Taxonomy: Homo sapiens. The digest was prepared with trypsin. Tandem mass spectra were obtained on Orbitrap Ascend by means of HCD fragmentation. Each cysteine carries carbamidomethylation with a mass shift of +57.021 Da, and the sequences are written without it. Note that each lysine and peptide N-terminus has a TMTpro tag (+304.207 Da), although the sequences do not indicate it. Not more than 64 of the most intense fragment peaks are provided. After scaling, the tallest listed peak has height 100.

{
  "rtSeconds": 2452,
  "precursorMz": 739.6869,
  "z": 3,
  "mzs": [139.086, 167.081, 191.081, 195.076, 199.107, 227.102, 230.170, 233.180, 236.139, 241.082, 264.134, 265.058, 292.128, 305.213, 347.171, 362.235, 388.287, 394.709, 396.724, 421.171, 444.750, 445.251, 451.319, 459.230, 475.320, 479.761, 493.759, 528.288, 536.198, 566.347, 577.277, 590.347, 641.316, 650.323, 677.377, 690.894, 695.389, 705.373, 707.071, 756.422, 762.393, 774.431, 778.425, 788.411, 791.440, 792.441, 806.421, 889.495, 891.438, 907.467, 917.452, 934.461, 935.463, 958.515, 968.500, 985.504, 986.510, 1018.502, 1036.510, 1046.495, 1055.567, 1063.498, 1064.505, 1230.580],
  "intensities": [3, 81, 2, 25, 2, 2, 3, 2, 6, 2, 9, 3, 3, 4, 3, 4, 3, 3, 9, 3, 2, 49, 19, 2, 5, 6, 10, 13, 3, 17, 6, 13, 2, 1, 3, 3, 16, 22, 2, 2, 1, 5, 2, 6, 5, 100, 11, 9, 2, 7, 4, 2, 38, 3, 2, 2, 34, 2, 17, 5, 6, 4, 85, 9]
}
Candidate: GLDDTEEPS(ph)PPEDK (99%)
Modified residues: phosphorylation on S9
Elemental formula: C79[13C]14H148N17[15N]4O38P
Theoretical neutral mass: 2216.0383 Da
Precursor mass error: +0.3 ppm
Cleavages seen: 12 of 13
Order not shown by the fragments: P8-S9
Annotation:
mz,ion
451.32,y1
566.35,y2
695.39,y3
792.44,y4
396.72,y4²⁺
889.50,y5
445.25,y5²⁺
577.28,y7²⁺
362.24,b1
475.32,b2
590.35,b3
705.37,b4
806.42,b5
935.46,b6
1064.51,b7
677.38,y3-H2O
774.43,y4-H2O
958.52,y6-H3PO4
479.76,y6-H3PO4²⁺
1055.57,y7-H3PO4
528.29,y7-H3PO4²⁺
788.41,b5-H2O
917.45,b6-H2O
1046.50,b7-H2O
1230.58,b9-H3PO4
778.43,a5
907.47,a6
1036.51,a7
199.11,int(EP-CO)
227.10,int(EP)
265.06,int(PS(ph))
305.21,cleaved tag